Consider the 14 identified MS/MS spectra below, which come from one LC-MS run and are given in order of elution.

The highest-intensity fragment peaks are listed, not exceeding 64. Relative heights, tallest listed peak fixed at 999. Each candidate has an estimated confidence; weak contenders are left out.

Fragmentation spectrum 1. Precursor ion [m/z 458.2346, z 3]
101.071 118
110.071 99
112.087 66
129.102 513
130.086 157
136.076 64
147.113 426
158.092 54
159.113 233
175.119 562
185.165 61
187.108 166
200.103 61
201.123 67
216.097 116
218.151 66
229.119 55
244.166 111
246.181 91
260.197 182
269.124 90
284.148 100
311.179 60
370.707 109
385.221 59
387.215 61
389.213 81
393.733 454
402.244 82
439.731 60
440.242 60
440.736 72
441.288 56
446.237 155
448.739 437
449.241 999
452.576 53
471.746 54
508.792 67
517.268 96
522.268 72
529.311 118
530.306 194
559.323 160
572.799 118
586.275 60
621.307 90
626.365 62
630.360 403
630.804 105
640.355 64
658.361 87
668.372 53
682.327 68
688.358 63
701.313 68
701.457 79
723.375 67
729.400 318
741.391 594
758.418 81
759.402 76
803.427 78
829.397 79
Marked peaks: 147.11 y1, 218.15 y2, 586.28 y5, 701.31 y6, 829.40 y7, 471.75 y8++, 522.27 y9++, 572.80 y10++, 229.12 b2, 129.10 y1-H2O, 130.09 y1-NH3, 621.31 y11-H2O++, 201.12 a2, 110.07 immonium H
ID: IDTTLKDHGC[+71.0371]AK, 0.90
Observed mass: 1371.682 Da

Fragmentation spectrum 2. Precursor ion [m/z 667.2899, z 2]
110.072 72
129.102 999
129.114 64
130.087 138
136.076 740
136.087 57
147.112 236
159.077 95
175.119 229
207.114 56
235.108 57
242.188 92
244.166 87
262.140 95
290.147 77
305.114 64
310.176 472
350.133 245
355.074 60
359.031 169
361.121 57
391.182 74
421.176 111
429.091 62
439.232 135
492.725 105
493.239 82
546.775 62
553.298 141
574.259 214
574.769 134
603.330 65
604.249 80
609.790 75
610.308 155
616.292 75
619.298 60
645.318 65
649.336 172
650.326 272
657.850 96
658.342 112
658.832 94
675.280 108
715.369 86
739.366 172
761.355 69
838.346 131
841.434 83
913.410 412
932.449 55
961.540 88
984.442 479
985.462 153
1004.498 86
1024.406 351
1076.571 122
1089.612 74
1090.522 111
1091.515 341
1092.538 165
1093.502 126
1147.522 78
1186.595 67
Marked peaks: 147.11 y1, 310.18 y2, 553.30 y4, 739.37 y6, 913.41 y7, 984.44 y8, 492.73 y8++, 1147.52 y9, 574.26 y9++, 350.13 b3, 421.18 b4, 1024.41 b9, 129.10 y1-H2O, 130.09 y1-NH3, 650.33 y5-H2O, 159.08 a2, 207.11 int AY-CO, 235.11 int AY, 136.08 immonium Y
ID: DAYAC[+71.0371]ADKDYK, 0.90
Observed mass: 1332.565 Da

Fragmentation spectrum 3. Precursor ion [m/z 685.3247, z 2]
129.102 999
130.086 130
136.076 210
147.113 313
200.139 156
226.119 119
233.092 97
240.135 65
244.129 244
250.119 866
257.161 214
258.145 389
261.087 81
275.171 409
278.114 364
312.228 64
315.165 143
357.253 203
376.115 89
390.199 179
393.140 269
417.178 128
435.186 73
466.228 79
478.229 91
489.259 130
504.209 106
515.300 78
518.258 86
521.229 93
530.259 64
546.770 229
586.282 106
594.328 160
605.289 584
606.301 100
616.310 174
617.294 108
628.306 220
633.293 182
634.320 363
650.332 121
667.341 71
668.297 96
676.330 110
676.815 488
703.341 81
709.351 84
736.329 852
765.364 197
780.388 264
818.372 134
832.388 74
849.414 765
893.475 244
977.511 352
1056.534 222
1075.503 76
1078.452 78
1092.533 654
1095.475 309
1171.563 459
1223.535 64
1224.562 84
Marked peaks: 147.11 y1, 275.17 y2, 390.20 y3, 518.26 y4, 605.29 y5, 736.33 y6, 849.41 y7, 977.51 y8, 489.26 y8++, 1092.53 y9, 546.77 y9++, 628.31 y10++, 278.11 b2, 393.14 b3, 521.23 b4, 634.32 b5, 765.36 b6, 1095.48 b9, 1223.54 b10, 129.10 y1-H2O, 130.09 y1-NH3, 257.16 y2-H2O, 258.15 y2-NH3, 832.39 y7-NH3, 1075.50 y9-NH3, 261.09 b2-NH3, 376.12 b3-NH3, 504.21 b4-NH3, 616.31 b5-H2O, 617.29 b5-NH3, 1078.45 b9-NH3, 250.12 a2, 676.82 p-NH3++, 244.13 int DK, 136.08 immonium Y
ID: NYDKLMSQDQK, 0.99
Theoretical neutral mass: 1368.6344 Da
Bond coverage: 10 of 10
Observed mass: 1368.635 Da
Likely also present: AKDYIADKGFDK, 2+, precursor 685.85. Ions: 200.14 b2, 315.17 b3, 466.23 y4, 478.23 b4, 594.33 y5, 709.35 y6, 780.39 y7, 893.48 y8, 1056.53 y9, 1171.56 y10

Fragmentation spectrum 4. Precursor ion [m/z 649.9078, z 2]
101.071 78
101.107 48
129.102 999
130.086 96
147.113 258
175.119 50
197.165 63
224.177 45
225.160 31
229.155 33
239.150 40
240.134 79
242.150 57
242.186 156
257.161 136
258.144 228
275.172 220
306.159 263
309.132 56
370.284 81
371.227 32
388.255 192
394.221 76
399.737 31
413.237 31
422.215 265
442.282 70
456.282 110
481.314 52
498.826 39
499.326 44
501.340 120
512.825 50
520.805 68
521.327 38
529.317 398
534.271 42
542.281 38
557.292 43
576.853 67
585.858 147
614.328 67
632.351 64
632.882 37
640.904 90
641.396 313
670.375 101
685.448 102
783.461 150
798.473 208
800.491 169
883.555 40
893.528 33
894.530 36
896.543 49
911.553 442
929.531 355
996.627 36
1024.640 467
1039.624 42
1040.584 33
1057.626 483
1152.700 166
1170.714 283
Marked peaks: 147.11 y1, 275.17 y2, 388.26 y3, 501.34 y4, 800.49 y7, 929.53 y8, 1057.63 y9, 529.32 y9++, 1170.71 y10, 585.86 y10++, 242.19 b2, 370.28 b3, 499.33 b4, 798.47 b7, 399.74 b7++, 911.55 b8, 456.28 b8++, 1024.64 b9, 512.83 b9++, 1152.70 b10, 576.85 b10++, 129.10 y1-H2O, 130.09 y1-NH3, 257.16 y2-H2O, 258.14 y2-NH3, 371.23 y3-NH3, 783.46 y7-NH3, 1039.62 y9-H2O, 520.81 y9-NH3++, 224.18 b2-H2O, 225.16 b2-NH3, 481.31 b4-H2O, 894.53 b8-NH3, 101.11 a1, 640.90 p-H2O++, 641.40 p-NH3++, 242.15 int LQ, 413.24 int DALL, 101.07 immonium Q
ID: KLKEDALLLQK, 0.99
Theoretical neutral mass: 1297.7969 Da
Bond coverage: 8 of 10
Observed mass: 1297.801 Da

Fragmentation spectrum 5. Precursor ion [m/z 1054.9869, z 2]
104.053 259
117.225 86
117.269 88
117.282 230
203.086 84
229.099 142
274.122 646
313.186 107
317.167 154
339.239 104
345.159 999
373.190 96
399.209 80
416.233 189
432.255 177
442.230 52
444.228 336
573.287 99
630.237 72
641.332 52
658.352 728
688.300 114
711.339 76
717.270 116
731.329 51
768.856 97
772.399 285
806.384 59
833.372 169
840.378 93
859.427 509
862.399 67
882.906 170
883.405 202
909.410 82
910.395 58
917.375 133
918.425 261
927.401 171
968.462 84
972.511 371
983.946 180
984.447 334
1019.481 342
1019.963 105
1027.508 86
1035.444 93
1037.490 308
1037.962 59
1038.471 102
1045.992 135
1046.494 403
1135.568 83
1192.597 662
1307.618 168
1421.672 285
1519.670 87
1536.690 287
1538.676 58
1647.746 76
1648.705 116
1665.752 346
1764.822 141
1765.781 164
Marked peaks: 432.26 y3, 658.35 y5, 772.40 y6, 859.43 y7, 972.51 y8, 1135.57 y9, 1192.60 y10, 1307.62 y11, 1421.67 y12, 711.34 y12++, 1536.69 y13, 768.86 y13++, 1665.75 y14, 833.37 y14++, 1764.82 y15, 882.91 y15++, 918.43 y16++, 983.95 y17++, 274.12 b3, 345.16 b4, 444.23 b5, 688.30 b7, 917.38 b9, 641.33 y5-NH3, 1519.67 y13-NH3, 1647.75 y14-H2O, 1648.71 y14-NH3, 909.41 y16-H2O++, 317.17 a4, 416.23 a5, 1045.99 p-H2O++, 203.09 int AM, 373.19 int AMAV, 104.05 immonium M, 883.41 y15++ isotope, 984.45 y17++ isotope
ID: AAMAVEDNDGYLSNPEREK, 0.99
Theoretical neutral mass: 2107.9480 Da
Bond coverage: 14 of 18
Observed mass: 2107.959 Da

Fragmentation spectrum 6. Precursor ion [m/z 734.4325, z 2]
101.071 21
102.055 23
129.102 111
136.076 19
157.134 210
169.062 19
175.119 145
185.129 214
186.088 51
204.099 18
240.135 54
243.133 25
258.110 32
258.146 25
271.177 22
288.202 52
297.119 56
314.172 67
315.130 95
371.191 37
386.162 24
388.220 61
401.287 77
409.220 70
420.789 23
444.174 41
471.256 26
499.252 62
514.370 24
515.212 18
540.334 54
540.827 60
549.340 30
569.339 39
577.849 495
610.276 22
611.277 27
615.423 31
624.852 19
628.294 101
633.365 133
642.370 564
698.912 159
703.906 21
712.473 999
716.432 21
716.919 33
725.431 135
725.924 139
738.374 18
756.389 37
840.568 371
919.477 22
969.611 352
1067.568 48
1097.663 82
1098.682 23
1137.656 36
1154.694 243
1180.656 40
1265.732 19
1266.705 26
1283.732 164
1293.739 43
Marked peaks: 175.12 y1, 288.20 y2, 401.29 y3, 514.37 y4, 615.42 y5, 712.47 y6, 840.57 y7, 420.79 y7++, 969.61 y8, 1097.66 y9, 549.34 y9++, 1154.69 y10, 577.85 y10++, 1283.73 y11, 642.37 y11++, 698.91 y12++, 185.13 b2, 314.17 b3, 371.19 b4, 499.25 b5, 628.29 b6, 756.39 b7, 1067.57 b10, 1180.66 b11, 1293.74 b12, 271.18 y2-NH3, 540.33 y9-H2O++, 540.83 y9-NH3++, 1137.66 y10-NH3, 569.34 y10-NH3++, 1265.73 y11-H2O, 1266.71 y11-NH3, 633.37 y11-H2O++, 738.37 b7-H2O, 157.13 a2, 471.26 a5, 725.43 p-H2O++, 725.92 p-NH3++, 186.09 int GQ, 240.14 int EK-H2O, 243.13 int LE, 258.11 int QE, 258.15 int EK, 297.12 int EGQ-H2O, 315.13 int EGQ, 444.17 int EGQE, 101.07 immonium Q, 102.06 immonium E
ID: ALEGQEKPTIILR, 0.99
Theoretical neutral mass: 1466.8457 Da
Bond coverage: 12 of 12
Observed mass: 1466.850 Da

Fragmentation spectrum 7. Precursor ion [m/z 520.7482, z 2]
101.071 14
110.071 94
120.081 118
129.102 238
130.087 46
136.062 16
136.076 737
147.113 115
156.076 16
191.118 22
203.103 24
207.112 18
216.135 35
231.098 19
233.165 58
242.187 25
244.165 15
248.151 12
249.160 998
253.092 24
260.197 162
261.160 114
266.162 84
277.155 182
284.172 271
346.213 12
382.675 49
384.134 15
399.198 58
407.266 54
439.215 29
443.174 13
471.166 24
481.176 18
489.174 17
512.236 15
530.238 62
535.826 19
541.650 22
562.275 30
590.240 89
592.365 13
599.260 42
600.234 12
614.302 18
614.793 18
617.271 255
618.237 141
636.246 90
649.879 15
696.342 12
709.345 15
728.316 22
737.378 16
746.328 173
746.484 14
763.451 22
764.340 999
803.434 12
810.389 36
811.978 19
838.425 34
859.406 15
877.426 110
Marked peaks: 147.11 y1, 284.17 y2, 399.20 y3, 530.24 y4, 617.27 y5, 764.34 y6, 382.68 y6++, 877.43 y7, 439.22 y7++, 277.16 b2, 129.10 y1-H2O, 130.09 y1-NH3, 266.16 y2-H2O, 599.26 y5-H2O, 746.33 y6-H2O, 859.41 y7-H2O, 249.16 a2, 512.24 p-NH3++, 233.17 int IF-CO, 253.09 int DH, 261.16 int IF, 384.13 int MDH, 471.17 int SMDH, 481.18 int FSMD, 110.07 immonium H, 120.08 immonium F, 136.08 immonium Y
ID: YIFSMDHK, 0.99
Theoretical neutral mass: 1039.4797 Da
Bond coverage: 7 of 7
Observed mass: 1039.482 Da

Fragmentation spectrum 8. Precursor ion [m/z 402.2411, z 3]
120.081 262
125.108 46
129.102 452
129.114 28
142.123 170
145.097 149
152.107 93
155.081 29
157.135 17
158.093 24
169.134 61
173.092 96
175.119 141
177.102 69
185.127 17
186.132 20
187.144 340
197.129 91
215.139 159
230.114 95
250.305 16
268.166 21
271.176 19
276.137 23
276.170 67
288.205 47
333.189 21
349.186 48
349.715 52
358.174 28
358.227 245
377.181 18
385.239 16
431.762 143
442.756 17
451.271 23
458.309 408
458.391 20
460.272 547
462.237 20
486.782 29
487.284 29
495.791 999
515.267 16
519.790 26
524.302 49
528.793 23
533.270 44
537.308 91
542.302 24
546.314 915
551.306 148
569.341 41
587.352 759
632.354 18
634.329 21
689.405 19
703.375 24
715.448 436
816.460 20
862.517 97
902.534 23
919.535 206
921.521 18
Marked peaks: 175.12 y1, 288.21 y2, 458.31 y4, 587.35 y5, 715.45 y6, 358.23 y6++, 862.52 y7, 431.76 y7++, 919.54 y8, 460.27 y8++, 495.79 y9++, 546.31 y10++, 215.14 b2, 158.09 y1-NH3, 271.18 y2-NH3, 569.34 y5-H2O, 349.72 y6-NH3++, 451.27 y8-H2O++, 486.78 y9-H2O++, 537.31 y10-H2O++, 197.13 b2-H2O, 268.17 b3-H2O, 187.14 a2, 145.10 int TA-CO, 155.08 int TA-H2O, 173.09 int TA, 230.11 int TAG, 276.14 int AGF, 276.17 int FK, 377.18 int TAGF, 462.24 int GFKE, 120.08 immonium F, 129.11 immonium R, 487.28 y9-H2O++ isotope
ID: LTAGFKEGLLR, 0.99
Theoretical neutral mass: 1203.6976 Da
Bond coverage: 9 of 10
Observed mass: 1203.701 Da

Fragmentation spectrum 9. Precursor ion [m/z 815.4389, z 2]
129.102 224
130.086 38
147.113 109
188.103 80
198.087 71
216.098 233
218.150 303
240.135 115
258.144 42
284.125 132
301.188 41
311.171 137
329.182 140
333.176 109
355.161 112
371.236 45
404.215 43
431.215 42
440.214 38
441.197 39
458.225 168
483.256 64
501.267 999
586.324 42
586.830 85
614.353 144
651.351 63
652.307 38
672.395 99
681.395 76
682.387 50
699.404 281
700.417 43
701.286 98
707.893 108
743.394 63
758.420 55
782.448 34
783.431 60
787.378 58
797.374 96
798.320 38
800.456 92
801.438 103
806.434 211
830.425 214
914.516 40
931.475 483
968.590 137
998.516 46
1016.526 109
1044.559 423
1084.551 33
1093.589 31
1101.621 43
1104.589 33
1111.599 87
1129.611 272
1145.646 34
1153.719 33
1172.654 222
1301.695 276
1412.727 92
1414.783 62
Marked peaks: 147.11 y1, 218.15 y2, 333.18 y3, 404.22 y4, 501.27 y5, 614.35 y6, 743.39 y7, 830.43 y8, 931.48 y9, 1044.56 y10, 1172.65 y11, 586.83 y11++, 1301.70 y12, 651.35 y12++, 1414.78 y13, 707.89 y13++, 758.42 y14++, 216.10 b2, 329.18 b3, 458.23 b4, 586.32 b5, 699.40 b6, 800.46 b7, 1016.53 b9, 1129.61 b10, 1412.73 b13, 129.10 y1-H2O, 130.09 y1-NH3, 483.26 y5-H2O, 198.09 b2-H2O, 311.17 b3-H2O, 440.21 b4-H2O, 441.20 b4-NH3, 681.40 b6-H2O, 782.45 b7-H2O, 783.43 b7-NH3, 998.52 b9-H2O, 1111.60 b10-H2O, 188.10 a2, 301.19 a3, 1101.62 a10, 806.43 p-H2O++, 240.14 int EK-H2O, 258.14 int EK, 284.13 int PAD, 355.16 int PADA, 431.22 int LTSE
ID: NTIEKLTSEIPADAK, 0.99
Theoretical neutral mass: 1628.8621 Da
Bond coverage: 14 of 14
Observed mass: 1628.863 Da

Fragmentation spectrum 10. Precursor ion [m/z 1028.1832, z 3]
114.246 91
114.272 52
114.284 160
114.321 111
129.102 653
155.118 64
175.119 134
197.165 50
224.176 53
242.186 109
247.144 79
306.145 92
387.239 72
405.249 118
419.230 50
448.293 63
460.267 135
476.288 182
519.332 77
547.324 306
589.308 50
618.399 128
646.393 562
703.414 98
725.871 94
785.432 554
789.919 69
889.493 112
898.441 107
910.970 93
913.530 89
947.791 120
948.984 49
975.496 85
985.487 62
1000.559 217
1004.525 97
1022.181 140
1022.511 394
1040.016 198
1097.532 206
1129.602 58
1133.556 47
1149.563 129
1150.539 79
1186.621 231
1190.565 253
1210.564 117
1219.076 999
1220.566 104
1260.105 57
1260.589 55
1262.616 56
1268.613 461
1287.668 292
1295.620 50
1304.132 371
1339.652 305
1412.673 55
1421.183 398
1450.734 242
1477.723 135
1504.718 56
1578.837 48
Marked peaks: 175.12 y1, 460.27 y3, 589.31 y4, 785.43 y6, 913.53 y7, 1000.56 y8, 1129.60 y9, 1186.62 y10, 1287.67 y11, 1450.73 y12, 725.87 y12++, 1578.84 y13, 789.92 y13++, 910.97 y15++, 975.50 y16++, 1040.02 y17++, 1097.53 y18++, 1190.57 y19++, 1219.08 y20++, 1268.61 y21++, 1304.13 y22++, 1339.65 y23++, 1421.18 y24++, 947.79 y24+++, 1477.72 y25++, 985.49 y25+++, 242.19 b2, 405.25 b3, 476.29 b4, 547.32 b5, 646.39 b6, 703.41 b7, 889.49 b8, 1004.53 b9, 1133.56 b10, 1262.62 b11, 1504.72 b13, 898.44 b15++, 1149.56 b20++, 1210.56 y20-NH3++, 1260.11 y21-NH3++, 1295.62 y22-NH3++, 1412.67 y24-NH3++, 224.18 b2-H2O, 387.24 b3-H2O, 448.29 a4, 519.33 a5, 618.40 a6, 1022.18 p-H2O+++, 1022.51 p-NH3+++, 306.15 int YAA, 419.23 int LYAA
ID: KLYAAVGWDEENQKYTGESKPVEWVR, 0.99
Theoretical neutral mass: 3081.5196 Da
Bond coverage: 22 of 25
Observed mass: 3081.528 Da

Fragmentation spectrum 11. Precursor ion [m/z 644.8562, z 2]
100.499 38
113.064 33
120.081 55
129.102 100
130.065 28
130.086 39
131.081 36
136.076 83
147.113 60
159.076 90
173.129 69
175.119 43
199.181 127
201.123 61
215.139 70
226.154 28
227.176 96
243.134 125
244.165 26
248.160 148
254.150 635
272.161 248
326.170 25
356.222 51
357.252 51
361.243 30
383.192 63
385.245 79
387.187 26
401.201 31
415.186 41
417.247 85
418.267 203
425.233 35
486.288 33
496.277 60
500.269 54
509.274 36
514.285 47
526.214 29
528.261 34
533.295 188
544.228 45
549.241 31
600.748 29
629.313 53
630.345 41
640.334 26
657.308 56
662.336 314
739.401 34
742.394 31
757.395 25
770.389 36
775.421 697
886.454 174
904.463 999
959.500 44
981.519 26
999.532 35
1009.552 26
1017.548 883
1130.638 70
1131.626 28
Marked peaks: 147.11 y1, 248.16 y2, 361.24 y3, 418.27 y4, 533.30 y5, 662.34 y6, 775.42 y7, 904.46 y8, 1017.55 y9, 509.27 y9++, 1130.64 y10, 159.08 b2, 272.16 b3, 385.25 b4, 514.29 b5, 129.10 y1-H2O, 130.09 y1-NH3, 886.45 y8-H2O, 999.53 y9-H2O, 500.27 y9-H2O++, 254.15 b3-H2O, 496.28 b5-H2O, 131.08 a2, 244.17 a3, 357.25 a4, 173.13 int SI-CO, 199.18 int IL-CO, 201.12 int SI, 215.14 int IT, 227.18 int IL, 243.13 int LE, 387.19 int DGIT, 415.19 int LEDG
ID: ASILELEDGITK, 0.99
Theoretical neutral mass: 1287.6922 Da
Bond coverage: 10 of 11
Observed mass: 1287.698 Da

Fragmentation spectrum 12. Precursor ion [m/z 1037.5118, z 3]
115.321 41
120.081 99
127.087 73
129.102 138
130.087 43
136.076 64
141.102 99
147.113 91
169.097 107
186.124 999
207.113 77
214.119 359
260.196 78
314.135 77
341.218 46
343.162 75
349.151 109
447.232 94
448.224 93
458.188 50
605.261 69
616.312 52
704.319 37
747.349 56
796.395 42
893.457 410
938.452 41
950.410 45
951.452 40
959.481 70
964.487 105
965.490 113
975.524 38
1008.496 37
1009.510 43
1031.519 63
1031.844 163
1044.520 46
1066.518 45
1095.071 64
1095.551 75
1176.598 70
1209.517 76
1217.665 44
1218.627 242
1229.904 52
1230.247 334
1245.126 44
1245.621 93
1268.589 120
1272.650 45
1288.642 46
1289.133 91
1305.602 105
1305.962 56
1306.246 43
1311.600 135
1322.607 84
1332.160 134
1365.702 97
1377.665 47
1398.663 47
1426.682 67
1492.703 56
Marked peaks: 147.11 y1, 260.20 y2, 975.52 y8, 1217.67 y10, 1095.07 y18++, 1176.60 y19++, 1245.13 y20++, 1288.64 y21++, 1332.16 y22++, 959.48 y24+++, 1008.50 y25+++, 349.15 b3, 448.22 b4, 1209.52 b11, 605.26 b11++, 1322.61 b12, 129.10 y1-H2O, 130.09 y1-NH3, 207.11 a2, 1031.52 p-H2O+++, 1031.84 p-NH3+++, 120.08 immonium F, 136.08 immonium Y, 1245.62 y20++ isotope, 1289.13 y21++ isotope
ID: SFNVSSHYDTAIFNYFNKEKEETVLK, 0.90
Theoretical neutral mass: 3109.5033 Da
Bond coverage: 14 of 25
Observed mass: 3109.514 Da

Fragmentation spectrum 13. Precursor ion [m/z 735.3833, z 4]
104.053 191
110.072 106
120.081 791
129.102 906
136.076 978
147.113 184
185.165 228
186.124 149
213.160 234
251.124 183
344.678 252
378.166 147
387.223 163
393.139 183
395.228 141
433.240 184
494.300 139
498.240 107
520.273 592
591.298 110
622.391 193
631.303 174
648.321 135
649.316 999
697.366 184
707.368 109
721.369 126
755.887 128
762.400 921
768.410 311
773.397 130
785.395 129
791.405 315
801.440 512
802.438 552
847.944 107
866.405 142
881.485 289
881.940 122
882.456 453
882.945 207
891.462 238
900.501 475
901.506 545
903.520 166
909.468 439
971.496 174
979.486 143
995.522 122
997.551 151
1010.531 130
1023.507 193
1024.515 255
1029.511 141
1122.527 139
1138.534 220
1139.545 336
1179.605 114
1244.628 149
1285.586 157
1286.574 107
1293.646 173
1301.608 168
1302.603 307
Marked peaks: 147.11 y1, 498.24 y4, 697.37 y6, 768.41 y7, 881.49 y8, 1010.53 y9, 1244.63 y11, 971.50 y18++, 909.47 y25+++, 213.16 b2, 997.55 b9, 755.89 b14++, 791.41 b15++, 847.94 b16++, 891.46 b17++, 1029.51 b19++, 129.10 y1-H2O, 882.46 b17-H2O++, 882.95 b17-NH3++, 185.17 a2, 104.05 immonium M, 110.07 immonium H, 120.08 immonium F, 136.08 immonium Y
ID: IVLKDGSFHPVDSDALSFELAAKMGYK, 0.90
Theoretical neutral mass: 2937.4946 Da
Bond coverage: 12 of 26
Observed mass: 2937.504 Da

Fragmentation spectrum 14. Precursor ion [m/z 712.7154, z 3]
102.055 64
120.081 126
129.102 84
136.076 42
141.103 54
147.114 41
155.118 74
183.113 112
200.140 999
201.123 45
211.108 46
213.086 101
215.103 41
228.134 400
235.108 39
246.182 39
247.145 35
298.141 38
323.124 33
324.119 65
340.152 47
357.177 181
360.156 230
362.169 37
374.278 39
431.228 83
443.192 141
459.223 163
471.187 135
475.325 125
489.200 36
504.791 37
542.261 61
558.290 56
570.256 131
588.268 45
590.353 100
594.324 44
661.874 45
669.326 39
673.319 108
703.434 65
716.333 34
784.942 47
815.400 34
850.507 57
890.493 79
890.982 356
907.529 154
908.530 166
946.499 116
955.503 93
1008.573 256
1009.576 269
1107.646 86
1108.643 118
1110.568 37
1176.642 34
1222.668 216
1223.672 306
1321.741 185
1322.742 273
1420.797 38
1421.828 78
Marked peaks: 147.11 y1, 246.18 y2, 374.28 y3, 475.33 y4, 590.35 y5, 703.43 y6, 850.51 y7, 907.53 y8, 1008.57 y9, 504.79 y9++, 1107.65 y10, 1222.67 y11, 1321.74 y12, 1420.80 y13, 890.49 y16++, 228.13 b2, 357.18 b3, 716.33 b6, 815.40 b7, 129.10 y1-H2O, 946.50 y17-NH3++, 211.11 b2-NH3, 340.15 b3-NH3, 200.14 a2, 183.11 int VT-H2O, 201.12 int VT, 213.09 int PD, 215.10 int VD, 247.15 int FV, 360.16 int PDF, 459.22 int PDFV, 489.20 int EPDF, 558.29 int PDFVV, 673.32 int PDFVVD, 102.06 immonium E, 120.08 immonium F, 908.53 y8 isotope, 1009.58 y9 isotope, 1108.64 y10 isotope, 1223.67 y11 isotope, 1322.74 y12 isotope
ID: NIEPDFVVDVTGFIDTKVK, 0.99
Theoretical neutral mass: 2135.1150 Da
Bond coverage: 15 of 18
Observed mass: 2135.124 Da

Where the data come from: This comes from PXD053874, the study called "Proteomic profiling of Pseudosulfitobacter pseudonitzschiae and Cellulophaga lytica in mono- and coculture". Species listed for the study: Cellulophaga lytica and Pseudosulfitobacter pseudonitzschiae. Conditions of this sample: material: cells from agar colonies; medium: RMAR agar (1.2% agar). Proteins were digested with trypsin. Data were collected with HCD fragmentation on Orbitrap Exploris 480.